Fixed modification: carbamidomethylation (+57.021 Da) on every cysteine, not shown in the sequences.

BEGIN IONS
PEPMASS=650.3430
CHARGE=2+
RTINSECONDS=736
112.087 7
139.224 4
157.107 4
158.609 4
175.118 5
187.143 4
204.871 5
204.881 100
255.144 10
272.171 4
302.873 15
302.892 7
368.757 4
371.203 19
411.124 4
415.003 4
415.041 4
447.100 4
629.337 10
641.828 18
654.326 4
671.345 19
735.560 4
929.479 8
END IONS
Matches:
1. RVDSVNPPYPR (confidence 0.90)
Mods: none
Chemical formula: C57H90N18O17
Error: -1.3 ppm
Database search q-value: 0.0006
Protein match: Vitronectin (Vtn, P29788)
Residues the ladder does not order: R1-D3, S4-N6, P7-Y9
Peak labels: y1 +R (175.118) | y2 +P (272.171) | y5 +PPY (629.337) | y8 +SVN (929.479) | b3 +RVD (371.203) | b6 +SVN (671.345) | y1-H2O (157.107) | y2-NH3 (255.144) | precursor-NH3++ (641.828) | imm(R-NH3) (112.087)

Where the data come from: Biological source: Mus musculus. The sample: genotype: wild type; treatment: IgG control pull-down. Proteolysis: trypsin. Fragmentation: HCD; instrument: Q Exactive.